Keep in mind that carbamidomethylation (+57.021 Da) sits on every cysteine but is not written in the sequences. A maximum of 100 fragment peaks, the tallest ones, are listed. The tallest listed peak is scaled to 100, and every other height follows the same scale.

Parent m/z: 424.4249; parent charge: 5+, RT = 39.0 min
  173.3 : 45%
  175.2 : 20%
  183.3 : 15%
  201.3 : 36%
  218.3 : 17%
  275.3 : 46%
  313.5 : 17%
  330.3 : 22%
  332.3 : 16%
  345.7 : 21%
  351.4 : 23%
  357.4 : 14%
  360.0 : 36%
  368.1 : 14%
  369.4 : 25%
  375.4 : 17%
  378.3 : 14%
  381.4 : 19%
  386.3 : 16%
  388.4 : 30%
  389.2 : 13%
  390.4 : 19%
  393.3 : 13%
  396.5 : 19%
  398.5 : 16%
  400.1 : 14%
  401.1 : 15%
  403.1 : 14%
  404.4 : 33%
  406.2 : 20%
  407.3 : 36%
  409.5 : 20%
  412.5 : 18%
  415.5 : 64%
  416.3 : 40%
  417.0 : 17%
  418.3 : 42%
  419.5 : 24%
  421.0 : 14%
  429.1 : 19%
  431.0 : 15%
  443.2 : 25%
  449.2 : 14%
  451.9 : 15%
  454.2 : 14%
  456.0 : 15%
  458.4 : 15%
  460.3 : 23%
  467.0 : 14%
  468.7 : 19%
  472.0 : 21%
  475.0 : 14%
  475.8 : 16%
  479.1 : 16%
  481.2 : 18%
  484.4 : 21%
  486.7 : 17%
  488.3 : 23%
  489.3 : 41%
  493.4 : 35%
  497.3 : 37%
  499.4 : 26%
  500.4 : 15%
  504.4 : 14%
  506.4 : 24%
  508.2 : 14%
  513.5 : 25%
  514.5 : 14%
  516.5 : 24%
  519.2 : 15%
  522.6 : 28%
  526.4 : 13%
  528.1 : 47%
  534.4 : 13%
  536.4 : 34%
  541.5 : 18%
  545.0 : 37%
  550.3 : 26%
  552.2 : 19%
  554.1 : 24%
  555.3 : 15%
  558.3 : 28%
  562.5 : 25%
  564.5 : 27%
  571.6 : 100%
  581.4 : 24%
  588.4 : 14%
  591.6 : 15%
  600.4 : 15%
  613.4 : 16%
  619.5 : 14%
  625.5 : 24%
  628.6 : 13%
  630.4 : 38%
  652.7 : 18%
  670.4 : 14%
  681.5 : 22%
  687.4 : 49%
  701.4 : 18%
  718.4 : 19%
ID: SLEVPGSSGYSSQTIKKGHR
Confidence in the match: very high, 99%
Modified residues: none | Formula: C90H148N28O31 | Theoretical neutral mass: 2117.0865 Da | Precursor error: +0.7 ppm | Intensity explained: 19% | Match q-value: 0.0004 | From protein: 26S proteasome non-ATPase regulatory subunit 4 (LOC110081456, A0ABM5F4V0) | Taxon: Pogona vitticeps | Precursor neutral mass: 2117.088 Da
Assignments: 175.2 = y1 | 369.4 = y3 | 497.3 = y4 | 625.5 = y5 | 528.1 = y9(2+) | 571.6 = y10(2+) | 681.5 = y12(2+) | 201.3 = b2 | 330.3 = b3 | 526.4 = b5 | 489.3 = b10(2+) | 173.3 = a2

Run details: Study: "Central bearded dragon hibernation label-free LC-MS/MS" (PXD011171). organism=Pogona vitticeps. The proteins underwent trypsin digestion. Measurements were performed with Orbitrap Fusion Lumos as the instrument. Fragment m/z values are accurate only to about 0.5.